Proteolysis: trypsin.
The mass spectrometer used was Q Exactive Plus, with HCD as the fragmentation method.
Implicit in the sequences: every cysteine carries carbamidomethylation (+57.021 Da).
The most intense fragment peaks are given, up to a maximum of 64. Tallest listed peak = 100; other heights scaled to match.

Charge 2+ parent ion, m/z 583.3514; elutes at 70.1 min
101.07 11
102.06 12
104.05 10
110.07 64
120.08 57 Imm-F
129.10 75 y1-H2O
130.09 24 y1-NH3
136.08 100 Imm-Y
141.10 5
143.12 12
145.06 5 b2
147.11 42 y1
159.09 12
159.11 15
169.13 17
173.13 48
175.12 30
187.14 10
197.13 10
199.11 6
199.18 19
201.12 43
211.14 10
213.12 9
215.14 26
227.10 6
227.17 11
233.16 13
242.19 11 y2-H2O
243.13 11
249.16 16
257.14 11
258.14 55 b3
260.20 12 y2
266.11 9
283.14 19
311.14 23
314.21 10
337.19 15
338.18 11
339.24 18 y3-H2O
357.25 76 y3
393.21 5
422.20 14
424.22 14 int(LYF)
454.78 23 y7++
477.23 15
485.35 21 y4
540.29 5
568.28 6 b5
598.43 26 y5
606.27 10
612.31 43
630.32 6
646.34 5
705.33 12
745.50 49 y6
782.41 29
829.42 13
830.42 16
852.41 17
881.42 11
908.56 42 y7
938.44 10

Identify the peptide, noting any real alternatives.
{"SGLYFIKPLK": "99%"}